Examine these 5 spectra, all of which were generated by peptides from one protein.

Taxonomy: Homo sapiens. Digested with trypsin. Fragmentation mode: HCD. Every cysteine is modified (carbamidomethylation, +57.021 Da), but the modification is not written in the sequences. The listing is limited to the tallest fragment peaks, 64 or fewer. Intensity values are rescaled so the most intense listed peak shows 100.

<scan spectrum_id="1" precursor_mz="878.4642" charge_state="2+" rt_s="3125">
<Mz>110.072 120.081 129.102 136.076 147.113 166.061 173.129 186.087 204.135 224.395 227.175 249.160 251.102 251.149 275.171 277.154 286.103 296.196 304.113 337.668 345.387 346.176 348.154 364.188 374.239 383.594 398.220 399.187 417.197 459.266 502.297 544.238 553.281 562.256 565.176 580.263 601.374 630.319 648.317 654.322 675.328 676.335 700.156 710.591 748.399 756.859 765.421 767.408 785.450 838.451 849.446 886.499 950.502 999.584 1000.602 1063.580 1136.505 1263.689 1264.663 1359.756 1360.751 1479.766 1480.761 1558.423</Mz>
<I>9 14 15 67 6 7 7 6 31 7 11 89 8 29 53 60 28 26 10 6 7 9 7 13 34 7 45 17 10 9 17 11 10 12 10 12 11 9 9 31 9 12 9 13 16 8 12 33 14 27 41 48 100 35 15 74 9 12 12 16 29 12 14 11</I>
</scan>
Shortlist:
1. LYSESILTTM(+15.99)VQVAGK 99%
Marked peaks: 147.113 = y1, 204.135 = y2, 275.171 = y3, 374.239 = y4, 502.297 = y5, 601.374 = y6, 748.399 = y7, 849.446 = y8, 950.502 = y9, 1063.580 = y10, 1263.689 = y12, 1479.766 = y14, 277.154 = b2, 364.188 = b3, 580.263 = b5, 129.102 = y1-H2O, 785.450 = y8-CH4SO, 886.499 = y9-CH4SO, 999.584 = y10-CH4SO, 346.176 = b3-H2O, 562.256 = b5-H2O, 675.328 = b6-H2O, 249.160 = a2, 227.175 = int(IL), 251.102 = int(YS), 286.103 = int(SES-H2O), 304.113 = int(SES), 417.197 = int(SESI), 136.076 = Y immonium, 1480.761 = y14 isotope

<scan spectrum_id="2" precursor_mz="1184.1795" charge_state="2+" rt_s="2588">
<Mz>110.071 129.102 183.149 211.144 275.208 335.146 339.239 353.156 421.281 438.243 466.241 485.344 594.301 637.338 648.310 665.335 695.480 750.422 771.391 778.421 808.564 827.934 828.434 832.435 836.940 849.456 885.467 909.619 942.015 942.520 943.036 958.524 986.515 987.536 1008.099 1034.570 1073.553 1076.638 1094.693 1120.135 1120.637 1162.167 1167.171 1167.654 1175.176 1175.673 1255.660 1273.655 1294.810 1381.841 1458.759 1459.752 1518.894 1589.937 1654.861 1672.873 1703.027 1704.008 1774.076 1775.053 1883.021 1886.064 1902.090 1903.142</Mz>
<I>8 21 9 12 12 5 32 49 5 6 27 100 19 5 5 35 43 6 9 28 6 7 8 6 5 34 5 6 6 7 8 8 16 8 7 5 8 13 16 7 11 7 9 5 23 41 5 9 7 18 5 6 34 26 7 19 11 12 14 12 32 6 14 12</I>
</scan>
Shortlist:
1. TNHIQALAHSTVGQTLPIPLKK 99%
Marked peaks: 275.208 = y2, 485.344 = y4, 695.480 = y6, 808.564 = y7, 909.619 = y8, 1094.693 = y10, 1294.810 = y12, 1381.841 = y13, 1518.894 = y14, 1589.937 = y15, 1703.027 = y16, 1774.076 = y17, 1008.099 = y19++, 1076.638 = y20++, 353.156 = b3, 466.241 = b4, 594.301 = b5, 665.335 = b6, 778.421 = b7, 849.456 = b8, 986.515 = b9, 1073.553 = b10, 1273.655 = b12, 637.338 = b12++, 1458.759 = b14, 1672.873 = b16, 836.940 = b16++, 885.467 = b17++, 1883.021 = b18, 942.015 = b18++, 129.102 = y1-H2O, 335.146 = b3-H2O, 648.310 = b6-NH3, 832.435 = b8-NH3, 1255.660 = b12-H2O, 771.391 = b15-H2O++, 1654.861 = b16-H2O, 827.934 = b16-H2O++, 828.434 = b16-NH3++, 438.243 = a4, 750.422 = a7, 958.524 = a9, 1175.176 = prec-H2O++, 1175.673 = prec-NH3++, 183.149 = int(LP-CO), 211.144 = int(LP), 339.239 = int(PLK), 421.281 = int(LPIP), 110.071 = H immonium, 942.520 = b18++ isotope, 1459.752 = b14 isotope

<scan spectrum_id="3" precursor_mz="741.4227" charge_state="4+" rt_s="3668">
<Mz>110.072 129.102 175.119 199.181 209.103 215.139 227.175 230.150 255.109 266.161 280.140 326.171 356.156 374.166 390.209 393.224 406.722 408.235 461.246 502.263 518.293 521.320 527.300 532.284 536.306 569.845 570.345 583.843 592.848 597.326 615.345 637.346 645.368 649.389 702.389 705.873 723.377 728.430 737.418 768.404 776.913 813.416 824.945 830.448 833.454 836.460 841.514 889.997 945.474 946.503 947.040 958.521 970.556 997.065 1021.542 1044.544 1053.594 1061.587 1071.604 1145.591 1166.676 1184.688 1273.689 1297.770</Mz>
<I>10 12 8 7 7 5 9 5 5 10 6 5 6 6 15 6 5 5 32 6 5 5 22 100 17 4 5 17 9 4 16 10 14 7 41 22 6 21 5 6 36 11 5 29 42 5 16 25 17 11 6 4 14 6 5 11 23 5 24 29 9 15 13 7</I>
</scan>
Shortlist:
1. GGSATKILLETLLLAAHKTVDQGIAASQR 99%
Marked peaks: 175.119 = y1, 390.209 = y3, 461.246 = y4, 532.284 = y5, 645.368 = y6, 702.389 = y7, 830.448 = y8, 945.474 = y9, 1044.544 = y10, 1145.591 = y11, 1273.689 = y12, 637.346 = y12++, 705.873 = y13++, 776.913 = y15++, 833.454 = y16++, 889.997 = y17++, 997.065 = y19++, 1061.587 = y20++, 374.166 = b5, 502.263 = b6, 615.345 = b7, 728.430 = b8, 841.514 = b9, 970.556 = b10, 1071.604 = b11, 536.306 = b11++, 1184.688 = b12, 592.848 = b12++, 1297.770 = b13, 649.389 = b13++, 813.416 = y8-NH3, 406.722 = y8-H2O++, 768.404 = y15-NH3++, 824.945 = y16-NH3++, 255.109 = b4-H2O, 356.156 = b5-H2O, 1053.594 = b11-H2O, 527.300 = b11-H2O++, 1166.676 = b12-H2O, 583.843 = b12-H2O++, 199.181 = int(IL-CO), 209.103 = int(AH), 215.139 = int(TL), 227.175 = int(IL), 230.150 = int(TK), 266.161 = int(HK), 280.140 = int(AAH), 393.224 = int(LAAH), 408.235 = int(AAHK), 110.072 = H immonium

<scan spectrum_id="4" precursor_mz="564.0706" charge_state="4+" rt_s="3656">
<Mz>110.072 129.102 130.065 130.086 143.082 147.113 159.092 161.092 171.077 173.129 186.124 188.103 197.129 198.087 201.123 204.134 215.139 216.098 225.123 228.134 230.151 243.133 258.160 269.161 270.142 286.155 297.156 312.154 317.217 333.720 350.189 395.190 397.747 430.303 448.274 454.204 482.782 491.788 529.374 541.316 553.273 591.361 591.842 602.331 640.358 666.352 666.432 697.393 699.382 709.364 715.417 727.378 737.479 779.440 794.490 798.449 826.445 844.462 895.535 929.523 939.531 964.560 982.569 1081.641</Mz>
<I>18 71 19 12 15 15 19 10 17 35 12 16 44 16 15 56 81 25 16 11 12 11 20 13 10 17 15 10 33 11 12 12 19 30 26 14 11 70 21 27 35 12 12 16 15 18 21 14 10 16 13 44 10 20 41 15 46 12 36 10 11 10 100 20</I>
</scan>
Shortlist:
1. ELSTKWVLNTVSTGAHVLLGK 99%
Marked peaks: 147.113 = y1, 204.134 = y2, 317.217 = y3, 430.303 = y4, 529.374 = y5, 666.432 = y6, 333.720 = y6++, 737.479 = y7, 794.490 = y8, 397.747 = y8++, 895.535 = y9, 448.274 = y9++, 982.569 = y10, 491.788 = y10++, 1081.641 = y11, 541.316 = y11++, 591.842 = y12++, 243.133 = b2, 844.462 = b7, 129.102 = y1-H2O, 130.086 = y1-NH3, 186.124 = y2-H2O, 964.560 = y10-H2O, 482.782 = y10-H2O++, 640.358 = y13-NH3++, 225.123 = b2-H2O, 312.154 = b3-H2O, 727.378 = b6-H2O, 826.445 = b7-H2O, 939.531 = b8-H2O, 215.139 = a2, 173.129 = int(LS-CO), 188.103 = int(NT-CO), 198.087 = int(NT-H2O), 201.123 = int(LS), 216.098 = int(NT), 228.134 = int(LN), 230.151 = int(TK), 258.160 = int(WV-CO), 286.155 = int(WV), 110.072 = H immonium, 159.092 = W immonium

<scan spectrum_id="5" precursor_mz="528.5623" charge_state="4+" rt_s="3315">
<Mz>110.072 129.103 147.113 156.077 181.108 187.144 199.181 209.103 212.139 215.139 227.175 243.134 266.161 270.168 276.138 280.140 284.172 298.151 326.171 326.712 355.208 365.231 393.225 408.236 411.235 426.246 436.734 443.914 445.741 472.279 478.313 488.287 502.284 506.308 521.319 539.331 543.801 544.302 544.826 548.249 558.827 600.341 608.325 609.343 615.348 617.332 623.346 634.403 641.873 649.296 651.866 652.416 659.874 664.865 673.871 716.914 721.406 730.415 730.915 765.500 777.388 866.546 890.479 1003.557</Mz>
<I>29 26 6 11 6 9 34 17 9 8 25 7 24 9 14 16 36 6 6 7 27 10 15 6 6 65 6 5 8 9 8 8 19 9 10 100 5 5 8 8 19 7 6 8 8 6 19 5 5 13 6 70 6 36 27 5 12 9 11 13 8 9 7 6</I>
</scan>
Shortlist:
1. M(+15.99)KGGSATKILLETLLLAAHK 99%
Marked peaks: 147.113 = y1, 284.172 = y2, 355.208 = y3, 426.246 = y4, 539.331 = y5, 270.168 = y5++, 652.416 = y6, 326.712 = y6++, 765.500 = y7, 866.546 = y8, 276.138 = b2, 548.249 = b6, 649.296 = b7, 777.388 = b8, 890.479 = b9, 445.741 = b9++, 1003.557 = b10, 502.284 = b10++, 558.827 = b11++, 623.346 = b12++, 673.871 = b13++, 730.415 = b14++, 129.103 = y1-H2O, 266.161 = y2-H2O, 408.236 = y4-H2O, 212.139 = b2-CH4SO, 436.734 = b9-H2O++, 664.865 = b13-H2O++, 721.406 = b14-H2O++, 181.108 = int(AH-CO), 187.144 = int(TL-CO), 199.181 = int(IL-CO), 209.103 = int(AH), 215.139 = int(TL), 227.175 = int(IL), 243.134 = int(LE), 280.140 = int(AAH), 393.225 = int(LAAH), 110.072 = H immonium, 730.915 = b14++ isotope

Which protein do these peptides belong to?
Glucokinase regulatory protein (GCKR, Q14397).

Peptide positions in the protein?
LYSESILTTMVQVAGK (74-89), MKGGSATKILLETLLLAAHK (260-279), GGSATKILLETLLLAAHKTVDQGIAASQR (262-290), TNHIQALAHSTVGQTLPIPLKK (430-451), ELSTKWVLNTVSTGAHVLLGK (479-499).

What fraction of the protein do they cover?
90 out of 625 residues (14%).